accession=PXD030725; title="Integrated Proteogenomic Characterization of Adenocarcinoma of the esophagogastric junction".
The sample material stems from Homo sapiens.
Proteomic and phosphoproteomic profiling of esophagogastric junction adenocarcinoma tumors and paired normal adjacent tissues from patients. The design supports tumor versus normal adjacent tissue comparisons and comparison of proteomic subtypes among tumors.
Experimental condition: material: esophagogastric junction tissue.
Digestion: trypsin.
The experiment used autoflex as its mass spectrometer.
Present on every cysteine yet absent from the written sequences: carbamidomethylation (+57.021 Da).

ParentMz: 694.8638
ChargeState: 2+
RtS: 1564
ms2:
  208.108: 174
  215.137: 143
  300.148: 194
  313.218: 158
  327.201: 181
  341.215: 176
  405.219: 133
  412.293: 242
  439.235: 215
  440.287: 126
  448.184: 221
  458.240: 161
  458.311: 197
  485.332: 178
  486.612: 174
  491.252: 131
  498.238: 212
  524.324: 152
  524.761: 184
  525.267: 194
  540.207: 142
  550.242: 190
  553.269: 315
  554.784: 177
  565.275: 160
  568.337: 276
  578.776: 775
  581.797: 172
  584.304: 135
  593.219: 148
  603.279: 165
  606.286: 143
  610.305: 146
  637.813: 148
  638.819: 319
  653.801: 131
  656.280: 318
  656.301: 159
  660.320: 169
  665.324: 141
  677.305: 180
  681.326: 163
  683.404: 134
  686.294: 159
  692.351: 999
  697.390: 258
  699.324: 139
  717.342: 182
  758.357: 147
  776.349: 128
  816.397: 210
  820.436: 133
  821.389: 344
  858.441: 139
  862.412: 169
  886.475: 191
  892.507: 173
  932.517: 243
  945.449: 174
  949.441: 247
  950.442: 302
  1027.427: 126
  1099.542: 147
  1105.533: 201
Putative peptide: LGLGVQEPHPGER (confident, 99%)
PTMs: none
Calculated mass: 1387.7208 Da
Share of listed intensity explained: 30%
Backbone bonds with an ion: 6 of 12
Protein's organism: Homo sapiens
Neutral mass: 1387.713 Da
Order not fixed by the main ion series: L1-L3, P8-H9, P10-R13
Fragment assignments: 458.24 is y4 | 692.35 is y6 | 821.39 is y7 | 949.44 is y8 | 524.76 is y9^2 | 1105.53 is y10 | 553.27 is y10^2 | 341.22 is b4 | 440.29 is b5 | 568.34 is b6 | 697.39 is b7 | 412.29 is a5 | 327.20 is internal-GLGV | 525.27 is y9^2+i